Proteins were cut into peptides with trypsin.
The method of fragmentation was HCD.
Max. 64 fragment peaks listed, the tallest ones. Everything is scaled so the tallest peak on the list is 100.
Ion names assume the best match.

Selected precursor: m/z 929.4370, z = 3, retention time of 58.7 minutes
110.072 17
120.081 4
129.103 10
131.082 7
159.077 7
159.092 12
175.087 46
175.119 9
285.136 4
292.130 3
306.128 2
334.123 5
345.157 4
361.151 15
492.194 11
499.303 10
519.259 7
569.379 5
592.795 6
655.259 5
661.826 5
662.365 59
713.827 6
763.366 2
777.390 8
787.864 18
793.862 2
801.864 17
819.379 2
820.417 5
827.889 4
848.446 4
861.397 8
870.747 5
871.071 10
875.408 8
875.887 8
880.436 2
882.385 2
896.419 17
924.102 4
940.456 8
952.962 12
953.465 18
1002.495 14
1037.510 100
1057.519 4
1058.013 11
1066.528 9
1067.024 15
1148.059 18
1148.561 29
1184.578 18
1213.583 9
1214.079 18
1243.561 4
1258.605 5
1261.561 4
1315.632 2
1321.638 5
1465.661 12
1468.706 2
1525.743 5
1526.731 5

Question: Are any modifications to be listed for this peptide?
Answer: Yes. Modification(s): oxidation on M4.

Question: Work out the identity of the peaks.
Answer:
m/z 110.072: imm H
m/z 120.081: imm F
m/z 131.082: a2
m/z 159.077: b2
m/z 159.092: imm W
m/z 175.119: y1
m/z 285.136: int FH
m/z 292.130: int YQ
m/z 306.128: int WM[+15.9949]-CO
m/z 334.123: int WM[+15.9949]
m/z 345.157: b3
m/z 492.194: b4
m/z 499.303: y4
m/z 519.259: y8^2
m/z 592.795: y9^2
m/z 655.259: b5
m/z 662.365: y5
m/z 763.366: y12^2
m/z 777.390: y6
m/z 801.864: b13^2
m/z 819.379: y13-NH3^2
m/z 827.889: y13^2
m/z 875.408: b14^2
m/z 882.385: b7
m/z 896.419: y14^2
m/z 940.456: y7
m/z 952.962: y15^2
m/z 953.465: y15^2 13C
m/z 1002.495: y16^2
m/z 1037.510: y8
m/z 1057.519: y17-H2O^2
m/z 1058.013: y17-NH3^2
m/z 1066.528: y17^2
m/z 1067.024: y17^2 13C
m/z 1148.059: y18^2
m/z 1148.561: y18^2 13C
m/z 1184.578: y9
m/z 1243.561: b10-H2O
m/z 1261.561: b10
m/z 1321.638: y10
m/z 1465.661: b12
m/z 1468.706: y11

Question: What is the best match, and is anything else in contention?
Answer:
1. SAWM[+15.9949]YQVLHEGFHFPYDYPNLR [95%]

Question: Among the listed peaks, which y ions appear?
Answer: y1, y4, y5, y6, y7, y8, y9, y10, y11, y12, y13, y14, y15, y16, y17 and y18.

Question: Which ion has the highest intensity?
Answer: The identity of the m/z 1037.510 peak is y8: the last 8 residues (PYDYPNLR), charge 1+.

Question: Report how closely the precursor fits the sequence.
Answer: The deviation from the calculated m/z of 929.4322 is +5.2 ppm.